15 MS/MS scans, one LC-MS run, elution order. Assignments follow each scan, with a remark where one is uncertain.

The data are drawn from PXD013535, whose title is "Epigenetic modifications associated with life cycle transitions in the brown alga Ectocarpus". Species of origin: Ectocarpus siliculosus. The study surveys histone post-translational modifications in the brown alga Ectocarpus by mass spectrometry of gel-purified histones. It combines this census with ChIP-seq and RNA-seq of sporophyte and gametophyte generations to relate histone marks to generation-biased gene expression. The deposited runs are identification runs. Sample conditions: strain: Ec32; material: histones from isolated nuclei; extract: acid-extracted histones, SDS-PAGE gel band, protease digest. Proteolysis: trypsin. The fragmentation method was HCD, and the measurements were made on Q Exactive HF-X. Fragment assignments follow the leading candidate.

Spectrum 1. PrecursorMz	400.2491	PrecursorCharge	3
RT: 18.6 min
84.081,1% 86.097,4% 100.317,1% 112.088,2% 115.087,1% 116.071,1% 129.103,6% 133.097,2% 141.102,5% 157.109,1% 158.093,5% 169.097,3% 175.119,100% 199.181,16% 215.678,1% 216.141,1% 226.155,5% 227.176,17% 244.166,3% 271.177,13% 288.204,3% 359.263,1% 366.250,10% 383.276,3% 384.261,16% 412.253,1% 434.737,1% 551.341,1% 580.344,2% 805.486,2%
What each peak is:
- 244.17: y2 +PK
- 412.25: y4 +PA
- 580.34: y6 +PA
- 805.49: y8 +PK
- 551.34: y11^2 +APK
- 169.10: b2 +PA
- 129.10: y1-H2O
- 226.16: y2-H2O
- 141.10: a2
- 84.08: imm(K-NH3)
Call: PAPKPKPAPAPK
Estimated confidence: probable
Theoretical neutral mass: 1197.7234 Da
Mass error: +1.7 ppm
Bonds covered: 6 of 11

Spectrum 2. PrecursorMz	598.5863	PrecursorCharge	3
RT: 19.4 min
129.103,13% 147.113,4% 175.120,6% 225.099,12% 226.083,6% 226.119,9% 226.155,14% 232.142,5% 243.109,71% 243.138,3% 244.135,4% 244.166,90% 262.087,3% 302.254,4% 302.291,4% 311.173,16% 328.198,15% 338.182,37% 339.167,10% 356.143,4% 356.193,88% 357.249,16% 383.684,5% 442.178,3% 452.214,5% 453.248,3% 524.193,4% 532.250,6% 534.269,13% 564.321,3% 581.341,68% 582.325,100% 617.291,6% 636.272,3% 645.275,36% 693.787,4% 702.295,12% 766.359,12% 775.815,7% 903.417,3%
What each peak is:
- 175.12: y1 +R
- 232.14: y2 +G
- 532.25: y6
- 766.36: y8 +PH
- 383.68: y8^2
- 903.42: y9 +H
- 452.21: y9^2
- 645.28: y12^2 +PC[Propionamide]D
- 702.30: y13^2 +N
- 775.82: y14^2 +M[Oxidation]
- 636.27: y12-H2O^2
- 693.79: y13-NH3^2
- 226.12: b3-H2O
Call: GSVM[Oxidation]NPC[Propionamide]DHPHGGGEGR
Estimated confidence: likely

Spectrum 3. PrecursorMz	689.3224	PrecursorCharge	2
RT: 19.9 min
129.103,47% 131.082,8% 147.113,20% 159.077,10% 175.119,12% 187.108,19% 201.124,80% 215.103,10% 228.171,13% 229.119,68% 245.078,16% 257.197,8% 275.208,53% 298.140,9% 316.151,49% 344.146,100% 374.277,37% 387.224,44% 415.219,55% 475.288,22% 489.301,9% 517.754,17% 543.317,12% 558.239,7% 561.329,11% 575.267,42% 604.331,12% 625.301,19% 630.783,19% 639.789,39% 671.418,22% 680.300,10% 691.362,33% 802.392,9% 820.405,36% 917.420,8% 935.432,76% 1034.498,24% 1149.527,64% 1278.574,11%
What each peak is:
- 147.11: y1 +K
- 475.29: y4 +GK[Methyl]E
- 604.33: y5 +E
- 691.36: y6 +S
- 820.41: y7 +E
- 935.43: y8 +D
- 1034.50: y9 +V
- 517.75: y9^2
- 1149.53: y10 +D
- 575.27: y10^2
- 1278.57: y11 +E
- 639.79: y11^2
- 229.12: b2 +VE
- 344.15: b3 +D
- 558.24: b5 +VD
- 129.10: y1-H2O
- 802.39: y7-H2O
- 917.42: y8-H2O
- 630.78: y11-H2O^2
- 201.12: a2
- 316.15: a3
- 187.11: internal DV-CO
- 215.10: internal DV
- 245.08: internal ED
Call: VEDVDESEGK[Methyl]EK
Estimated confidence: possible
Other possibilities: VEDVDESEGKE[Methyl]K - unlikely
Same sequence; the site is what is uncertain.
Protein's organism: Ectocarpus siliculosus

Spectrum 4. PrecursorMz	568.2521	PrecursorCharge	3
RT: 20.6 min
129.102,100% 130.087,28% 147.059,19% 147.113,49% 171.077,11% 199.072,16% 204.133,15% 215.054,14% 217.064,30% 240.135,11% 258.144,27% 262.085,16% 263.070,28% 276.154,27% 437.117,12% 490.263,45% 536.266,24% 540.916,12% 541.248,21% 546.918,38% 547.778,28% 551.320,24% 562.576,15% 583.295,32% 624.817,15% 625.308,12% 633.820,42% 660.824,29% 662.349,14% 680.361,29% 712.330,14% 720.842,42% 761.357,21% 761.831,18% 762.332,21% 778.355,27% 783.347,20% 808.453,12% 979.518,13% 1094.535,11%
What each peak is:
- 147.11: y1 +K
- 276.15: y2 +E
- 551.32: y4 +FK
- 680.36: y5 +E
- 808.45: y6 +K
- 979.52: y8 +GN
- 490.26: y8^2
- 547.78: y9^2 +D
- 583.30: y10^2 +A
- 633.82: y11^2 +T
- 720.84: y12^2 +C[Propionamide]
- 778.36: y13^2 +D
- 263.07: b2 +M[Oxidation]D
- 437.12: b3 +C[Propionamide]
- 129.10: y1-H2O
- 130.09: y1-NH3
- 258.14: y2-H2O
- 662.35: y5-H2O
- 624.82: y11-H2O^2
- 625.31: y11-NH3^2
- 712.33: y12-NH3^2
- 199.07: b2-CH4SO
- 546.92: parent-CH4SO^3
- 562.58: parent-NH3^3
Call: M[Oxidation]DC[Propionamide]TADGNKEFKEK
Estimated confidence: probable
Theoretical neutral mass: 1701.7338 Da
Mass error: +0.4 ppm
Bonds covered: 11 of 13
Protein's organism: Ectocarpus siliculosus

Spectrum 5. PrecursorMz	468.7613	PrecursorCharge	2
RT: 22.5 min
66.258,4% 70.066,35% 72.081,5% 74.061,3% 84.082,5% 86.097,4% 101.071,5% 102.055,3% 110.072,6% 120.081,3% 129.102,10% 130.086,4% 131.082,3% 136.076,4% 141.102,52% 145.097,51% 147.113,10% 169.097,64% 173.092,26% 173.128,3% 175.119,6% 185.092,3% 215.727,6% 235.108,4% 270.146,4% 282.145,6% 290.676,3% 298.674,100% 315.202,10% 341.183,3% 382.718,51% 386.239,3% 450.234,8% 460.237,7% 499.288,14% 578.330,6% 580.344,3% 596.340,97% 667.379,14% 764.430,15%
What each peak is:
- 147.11: y1 +K
- 315.20: y3 +PA
- 386.24: y4 +A
- 499.29: y5 +P[Oxidation]
- 596.34: y6 +P
- 298.67: y6^2
- 667.38: y7 +A
- 764.43: y8 +P
- 382.72: y8^2
- 173.09: b2 +TA
- 270.15: b3 +P
- 341.18: b4 +A
- 129.10: y1-H2O
- 130.09: y1-NH3
- 74.06: a1
- 145.10: a2
- 141.10: internal AP-CO
- 169.10: internal AP
- 185.09: internal P[Oxidation]A
- 282.15: internal APP[Oxidation]
- 450.23: internal PAPP[Oxidation]A
- 70.07: imm(P)
- 84.08: imm(K-NH3)
Call: TAPAPP[Oxidation]APAK
Estimated confidence: likely

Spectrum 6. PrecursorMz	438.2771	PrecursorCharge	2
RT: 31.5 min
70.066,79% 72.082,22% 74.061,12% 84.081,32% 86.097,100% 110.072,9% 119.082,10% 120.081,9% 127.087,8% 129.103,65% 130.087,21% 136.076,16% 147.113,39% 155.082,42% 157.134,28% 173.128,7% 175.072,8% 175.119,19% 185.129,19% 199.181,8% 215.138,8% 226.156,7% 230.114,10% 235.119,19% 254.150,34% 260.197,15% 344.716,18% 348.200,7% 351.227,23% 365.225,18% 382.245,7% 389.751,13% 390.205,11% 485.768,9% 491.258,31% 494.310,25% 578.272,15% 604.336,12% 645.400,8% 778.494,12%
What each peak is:
- 147.11: y1 +K
- 260.20: y2 +L
- 494.31: y4 +PH
- 778.49: y7 +GVK
- 389.75: y7^2
- 155.08: b2 +PG
- 254.15: b3 +V
- 382.25: b4 +K
- 365.23: b7^2 +PHL
- 129.10: y1-H2O
- 130.09: y1-NH3
- 127.09: a2
- 226.16: a3
- 235.12: internal PH
- 70.07: imm(P)
- 72.08: imm(V)
- 84.08: imm(K-NH3)
- 86.10: imm(L/I)
- 110.07: imm(H)
Call: PGVKPHLK
Estimated confidence: confident
Theoretical neutral mass: 874.5389 Da
Mass error: +0.9 ppm
Bonds covered: 6 of 7
Protein's organism: Ectocarpus siliculosus
Termini: one end was not made by the enzyme

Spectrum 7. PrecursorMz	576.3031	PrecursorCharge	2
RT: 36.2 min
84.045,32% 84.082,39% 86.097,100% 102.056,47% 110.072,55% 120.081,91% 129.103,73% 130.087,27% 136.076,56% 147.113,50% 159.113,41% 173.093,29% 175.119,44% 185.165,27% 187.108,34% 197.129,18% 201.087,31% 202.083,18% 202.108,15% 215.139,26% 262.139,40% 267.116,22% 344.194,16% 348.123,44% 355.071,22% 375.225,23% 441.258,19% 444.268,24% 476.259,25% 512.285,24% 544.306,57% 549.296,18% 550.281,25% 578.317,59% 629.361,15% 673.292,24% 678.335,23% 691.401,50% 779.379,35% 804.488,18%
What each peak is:
- 175.12: y1 +R
- 441.26: y3 +LH[Oxidation]
- 578.32: y4 +H
- 691.40: y5 +L
- 804.49: y6 +I
- 476.26: y7^2 +M[Oxidation]
- 201.09: b2 +AE
- 348.12: b3 +M[Oxidation]
- 444.27: y7-CH4SO^2
- 173.09: a2
- 544.31: parent-CH4SO^2
- 84.05: imm(E-H2O)
- 86.10: imm(L/I)
- 102.06: imm(E)
- 110.07: imm(H)
Call: AEM[Oxidation]ILHLH[Oxidation]R
Estimated confidence: likely

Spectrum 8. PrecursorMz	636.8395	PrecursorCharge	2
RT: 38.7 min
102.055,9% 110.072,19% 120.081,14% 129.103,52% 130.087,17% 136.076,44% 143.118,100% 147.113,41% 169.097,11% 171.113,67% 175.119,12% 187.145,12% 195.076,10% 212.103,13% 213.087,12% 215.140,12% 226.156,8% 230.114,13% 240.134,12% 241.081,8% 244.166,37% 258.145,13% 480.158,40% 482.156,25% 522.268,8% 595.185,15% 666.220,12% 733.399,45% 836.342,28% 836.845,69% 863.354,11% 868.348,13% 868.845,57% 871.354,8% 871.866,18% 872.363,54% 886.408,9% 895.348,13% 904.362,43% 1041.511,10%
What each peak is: no assignments
Call: not identified

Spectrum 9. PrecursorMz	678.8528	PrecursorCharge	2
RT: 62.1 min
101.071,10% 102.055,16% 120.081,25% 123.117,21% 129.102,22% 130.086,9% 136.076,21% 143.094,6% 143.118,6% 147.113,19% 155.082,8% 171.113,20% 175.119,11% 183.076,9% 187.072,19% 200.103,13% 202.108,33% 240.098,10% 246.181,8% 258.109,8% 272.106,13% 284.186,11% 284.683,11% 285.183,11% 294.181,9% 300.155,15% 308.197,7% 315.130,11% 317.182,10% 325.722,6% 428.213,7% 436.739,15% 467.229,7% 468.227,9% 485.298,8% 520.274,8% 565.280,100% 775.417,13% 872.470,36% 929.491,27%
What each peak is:
- 147.11: y1 +K
- 294.18: y2 +F
- 468.23: y3 +C[Propionamide]
- 565.28: y4 +P
- 775.42: y6 +PI
- 872.47: y7 +P
- 436.74: y7^2
- 929.49: y8 +G
- 171.11: b2 +LG
- 300.16: b3 +E
- 428.21: b4 +Q
- 129.10: y1-H2O
- 130.09: y1-NH3
- 467.23: b5-H2O
- 143.12: a2
- 155.08: internal GP
- 187.07: internal GE
- 240.10: internal EQ-H2O
- 258.11: internal EQ
- 272.11: internal PC[Propionamide]
- 308.20: internal PPI
- 315.13: internal GEQ
- 101.07: imm(Q)
- 102.06: imm(E)
- 120.08: imm(F)
Call: LGEQGPPIPC[Propionamide]FK
Estimated confidence: probable
Theoretical neutral mass: 1355.6908 Da
Mass error: +0.2 ppm
Bonds covered: 9 of 11
Protein's organism: Ectocarpus siliculosus

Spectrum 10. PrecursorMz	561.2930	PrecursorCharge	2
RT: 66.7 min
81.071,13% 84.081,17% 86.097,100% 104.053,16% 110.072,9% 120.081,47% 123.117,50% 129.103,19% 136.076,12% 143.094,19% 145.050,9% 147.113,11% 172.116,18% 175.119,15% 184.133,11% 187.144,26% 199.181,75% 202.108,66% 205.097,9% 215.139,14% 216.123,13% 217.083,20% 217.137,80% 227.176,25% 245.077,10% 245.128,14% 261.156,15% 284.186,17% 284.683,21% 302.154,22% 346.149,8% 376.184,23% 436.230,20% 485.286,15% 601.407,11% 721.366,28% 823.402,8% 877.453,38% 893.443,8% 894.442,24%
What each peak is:
- 175.12: y1 +R
- 436.23: y4 +GFG
- 721.37: y7 +GIN[Deamidated]
- 877.45: y9 +GV
- 302.15: b3 +MIG
- 217.14: a2
- 86.10: imm(L/I)
- 104.05: imm(M)
- 120.08: imm(F)
Call: MIGVGIN[Deamidated]GFGR
Estimated confidence: probable
Theoretical neutral mass: 1120.5699 Da
Mass error: +1.4 ppm
Bonds covered: 5 of 10
Protein's organism: Ectocarpus siliculosus

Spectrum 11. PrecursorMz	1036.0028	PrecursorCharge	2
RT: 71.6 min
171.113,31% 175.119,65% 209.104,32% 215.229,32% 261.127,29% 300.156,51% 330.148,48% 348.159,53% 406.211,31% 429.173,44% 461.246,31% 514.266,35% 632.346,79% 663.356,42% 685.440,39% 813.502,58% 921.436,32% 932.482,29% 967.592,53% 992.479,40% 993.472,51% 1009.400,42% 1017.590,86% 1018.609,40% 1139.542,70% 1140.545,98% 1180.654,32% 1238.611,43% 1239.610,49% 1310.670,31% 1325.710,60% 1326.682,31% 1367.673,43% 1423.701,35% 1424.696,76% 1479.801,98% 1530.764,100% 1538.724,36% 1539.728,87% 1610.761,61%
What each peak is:
- 406.21: y3 +C[Carbamidomethyl]VK
- 663.36: y6 +SGL
- 921.44: y8 +EE
- 992.48: y9 +A
- 1139.54: y10 +F
- 1238.61: y11 +V
- 1423.70: y14 +GGA
- 1538.72: y15 +D
- 348.16: b3 +VTM[Oxidation]
- 461.25: b4 +L
- 330.15: b3-H2O
- 514.27: b5-H2O
- 300.16: internal LAD
- 1140.55: y10 iso1
- 1239.61: y11 iso1
- 1424.70: y14 iso1
- 1539.73: y15 iso1
Call: VTM[Oxidation]LADGGAVFAEESGLC[Carbamidomethyl]VK isolated at M+1
Estimated confidence: confident
Theoretical neutral mass: 2068.9809 Da
Bonds covered: 10 of 19
Protein's organism: Ectocarpus siliculosus

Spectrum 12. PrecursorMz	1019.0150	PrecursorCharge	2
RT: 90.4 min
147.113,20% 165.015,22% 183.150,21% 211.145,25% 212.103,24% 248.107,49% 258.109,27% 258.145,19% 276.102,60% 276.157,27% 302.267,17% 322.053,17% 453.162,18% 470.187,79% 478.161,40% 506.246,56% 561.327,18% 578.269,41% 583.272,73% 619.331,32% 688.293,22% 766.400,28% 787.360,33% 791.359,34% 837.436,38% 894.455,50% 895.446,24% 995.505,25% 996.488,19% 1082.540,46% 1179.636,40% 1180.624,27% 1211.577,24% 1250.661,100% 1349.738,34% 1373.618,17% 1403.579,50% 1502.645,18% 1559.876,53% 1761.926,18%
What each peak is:
- 147.11: y1 +K
- 276.16: y2 +E
- 561.33: y5 +TAL
- 837.44: y7 +FE
- 1179.64: y10 +TQL
- 1250.66: y11 +A
- 1349.74: y12 +V
- 1559.88: y14 +PL
- 1761.93: y16 +SD
- 276.10: b2 +TC[Propionamide]
- 478.16: b4 +SD
- 688.29: b6 +PL
- 787.36: b7 +V
- 258.15: y2-H2O
- 248.11: a2
- 183.15: internal PL-CO
- 211.15: internal PL
Call: TC[Propionamide]SDPLVATQLFETALEK
Estimated confidence: likely

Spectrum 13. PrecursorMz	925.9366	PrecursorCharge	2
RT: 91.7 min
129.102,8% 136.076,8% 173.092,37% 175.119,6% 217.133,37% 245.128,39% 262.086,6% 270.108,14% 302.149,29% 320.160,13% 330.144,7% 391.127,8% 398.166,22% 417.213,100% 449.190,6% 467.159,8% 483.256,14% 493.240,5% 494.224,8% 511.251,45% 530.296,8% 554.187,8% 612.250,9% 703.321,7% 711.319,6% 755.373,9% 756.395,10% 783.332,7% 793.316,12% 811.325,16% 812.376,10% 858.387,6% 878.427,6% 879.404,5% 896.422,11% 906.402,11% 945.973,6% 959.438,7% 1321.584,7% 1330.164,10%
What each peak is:
- 173.09: y2 +GP
- 320.16: y3 +F
- 417.21: y4 +P
- 530.30: y5 +L
- 811.33: b7
- 1321.58: b12
- 302.15: y3-H2O
- 755.37: y7-H2O
- 793.32: b7-H2O
- 906.40: b8-H2O
- 783.33: a7
- 270.11: internal PGD
- 391.13: internal SC[Propionamide]E
- 398.17: internal PGDQ
- 467.16: internal C[Propionamide]EY
- 511.25: internal PGDQL
- 554.19: internal SC[Propionamide]EY
- 136.08: imm(Y)
Call: TGVSC[Propionamide]EYIPGDQLPFGP
Estimated confidence: unlikely

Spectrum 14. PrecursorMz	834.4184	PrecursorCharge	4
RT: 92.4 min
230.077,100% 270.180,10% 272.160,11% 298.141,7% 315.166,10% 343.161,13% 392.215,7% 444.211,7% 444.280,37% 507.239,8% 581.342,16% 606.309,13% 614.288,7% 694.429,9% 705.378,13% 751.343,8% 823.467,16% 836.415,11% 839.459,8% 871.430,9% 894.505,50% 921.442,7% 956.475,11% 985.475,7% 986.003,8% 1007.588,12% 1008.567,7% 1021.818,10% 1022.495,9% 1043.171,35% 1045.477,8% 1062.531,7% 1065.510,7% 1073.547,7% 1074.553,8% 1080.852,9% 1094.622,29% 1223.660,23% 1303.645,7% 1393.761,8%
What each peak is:
- 444.28: y4
- 581.34: y5 +H
- 694.43: y6 +I
- 823.47: y7 +E
- 894.51: y8 +A
- 1007.59: y9 +I
- 1094.62: y10 +S
- 1223.66: y11 +E
- 1393.76: y13 +GL
- 986.00: y18^2
- 836.42: y22^3
- 230.08: b2 +N[Deamidated]N
- 343.16: b3 +I
- 444.21: b4 +T
- 315.17: a3
- 270.18: internal GLV
- 272.16: internal ITG
Call: N[Deamidated]NITGLVDYMKNPTTYDGLESIAEIHPSIK
Estimated confidence: possible
Other possibilities: NN[Deamidated]ITGLVDYMKNPTTYDGLESIAEIHPSIK - possible
Same sequence; the site is what is uncertain.
Protein's organism: Ectocarpus siliculosus

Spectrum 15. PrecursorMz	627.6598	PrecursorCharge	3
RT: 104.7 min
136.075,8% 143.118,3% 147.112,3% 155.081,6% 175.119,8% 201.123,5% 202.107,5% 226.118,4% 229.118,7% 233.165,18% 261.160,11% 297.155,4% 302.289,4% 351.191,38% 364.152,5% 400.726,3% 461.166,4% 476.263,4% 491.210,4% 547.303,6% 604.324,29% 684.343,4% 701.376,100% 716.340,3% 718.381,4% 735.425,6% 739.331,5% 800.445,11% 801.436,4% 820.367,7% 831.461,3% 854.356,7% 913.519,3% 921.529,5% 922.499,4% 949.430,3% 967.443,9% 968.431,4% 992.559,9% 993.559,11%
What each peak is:
- 175.12: y1 +R
- 476.26: y4 +AVM
- 547.30: y5 +A
- 604.32: y6 +G
- 701.38: y7 +P
- 351.19: y7^2
- 800.45: y8 +V
- 400.73: y8^2
- 913.52: y9 +I
- 229.12: b2 +ID
- 820.37: b7
- 967.44: b8 +F
- 684.34: y7-NH3
- 949.43: b8-H2O
- 201.12: a2
- 155.08: internal PG
- 226.12: internal PGA
- 233.17: internal FI-CO
- 261.16: internal FI
- 297.16: internal PGAA
- 364.15: internal FSE
- 491.21: internal DIDF
Call: IDIDFSEFIVPGAAVMR isolated at M+1
Estimated confidence: confident
Theoretical neutral mass: 1878.9550 Da
Bonds covered: 9 of 16
Protein's organism: Ectocarpus siliculosus